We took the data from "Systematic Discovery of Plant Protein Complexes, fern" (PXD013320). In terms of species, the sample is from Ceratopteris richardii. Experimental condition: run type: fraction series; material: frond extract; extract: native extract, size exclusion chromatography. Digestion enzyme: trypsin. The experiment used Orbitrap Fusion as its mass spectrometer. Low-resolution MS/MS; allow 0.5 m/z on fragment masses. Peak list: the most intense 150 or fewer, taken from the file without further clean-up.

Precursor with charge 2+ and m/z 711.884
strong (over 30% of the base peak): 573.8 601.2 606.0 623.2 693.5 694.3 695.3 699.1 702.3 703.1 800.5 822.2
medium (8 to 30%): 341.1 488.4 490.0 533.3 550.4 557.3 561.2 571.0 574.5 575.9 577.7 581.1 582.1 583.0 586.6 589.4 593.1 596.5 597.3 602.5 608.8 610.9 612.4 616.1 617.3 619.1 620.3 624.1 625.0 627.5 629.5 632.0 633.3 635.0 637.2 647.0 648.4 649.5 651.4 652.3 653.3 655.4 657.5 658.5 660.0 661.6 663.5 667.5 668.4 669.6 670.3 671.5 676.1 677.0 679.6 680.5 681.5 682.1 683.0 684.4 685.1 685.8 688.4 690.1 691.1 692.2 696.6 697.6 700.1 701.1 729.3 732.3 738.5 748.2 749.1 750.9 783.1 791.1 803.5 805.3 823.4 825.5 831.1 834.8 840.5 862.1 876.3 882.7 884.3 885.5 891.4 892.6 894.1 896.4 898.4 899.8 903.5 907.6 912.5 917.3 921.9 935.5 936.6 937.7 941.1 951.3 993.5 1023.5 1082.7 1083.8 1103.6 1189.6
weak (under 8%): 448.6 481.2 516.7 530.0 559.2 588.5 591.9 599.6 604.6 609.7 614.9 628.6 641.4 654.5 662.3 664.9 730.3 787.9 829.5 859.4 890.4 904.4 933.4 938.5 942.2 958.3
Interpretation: VIQFIQAPEYSK
Probability correct: 0.99
Modifications: none; Cleavages seen: 8 of 11; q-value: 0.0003; Taxon: Ceratopteris richardii
Explained peaks:
694.3 → y6
703.1 → parent-H2O^2
822.2 → y7
606.0 → y10^2
601.2 → b5
623.2 → y5
695.3 → y6 13C
800.5 → b7
1082.7 → y9
823.4 → y7 13C
935.5 → y8
1189.6 → b10
624.1 → y5 13C
936.6 → y8 13C
341.1 → b3
729.3 → b6
662.3 → y11^2